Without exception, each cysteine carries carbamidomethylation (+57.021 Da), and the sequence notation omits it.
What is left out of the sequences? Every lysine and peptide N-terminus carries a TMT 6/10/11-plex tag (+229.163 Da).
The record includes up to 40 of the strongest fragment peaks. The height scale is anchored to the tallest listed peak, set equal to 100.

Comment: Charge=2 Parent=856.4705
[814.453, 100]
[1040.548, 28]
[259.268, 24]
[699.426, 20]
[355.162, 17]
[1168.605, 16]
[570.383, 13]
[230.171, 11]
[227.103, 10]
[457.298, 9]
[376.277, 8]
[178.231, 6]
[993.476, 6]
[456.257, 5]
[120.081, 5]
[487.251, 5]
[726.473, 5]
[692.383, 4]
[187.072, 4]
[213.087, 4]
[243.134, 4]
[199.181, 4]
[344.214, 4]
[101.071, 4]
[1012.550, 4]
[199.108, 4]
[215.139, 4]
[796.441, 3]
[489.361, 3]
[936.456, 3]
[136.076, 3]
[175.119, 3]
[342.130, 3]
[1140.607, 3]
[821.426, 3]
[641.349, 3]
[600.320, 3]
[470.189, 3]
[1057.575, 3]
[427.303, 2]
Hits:
1. NLLEDPEQLLLEG, probability 0.99
Modifications: only the fixed ones | Chemical formula: C73[13C]4H127N16[15N]O26 | Monoisotopic mass: 1710.9243 Da | Precursor error: +1.3 ppm | Backbone bonds with an ion: 7 of 12 | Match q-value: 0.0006 | Organism: Bacillus subtilis | Order not shown by the fragments: P6-E7, L9-G13
Fragment matches: b1 344.214; b2 457.298; b3 570.383; b4 699.426; b5 814.453; b7 1040.548; b8 1168.605; y2-H2O 187.072; b5-H2O 796.441; a7 1012.550; a8 1140.607; int. PE-CO 199.108; int. DP 213.087; int. LE-CO 215.139; int. PE 227.103; int. LE 243.134; int. EDP 342.130; int. PEQ 355.162; int. DPEQ 470.189; Q immonium 101.071; cleaved tag 230.171

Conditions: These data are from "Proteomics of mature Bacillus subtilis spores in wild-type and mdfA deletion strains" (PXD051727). The sample derives from Bacillus subtilis PY79. Proteins were cut into peptides with trypsin. Note that the instrument was Orbitrap Fusion.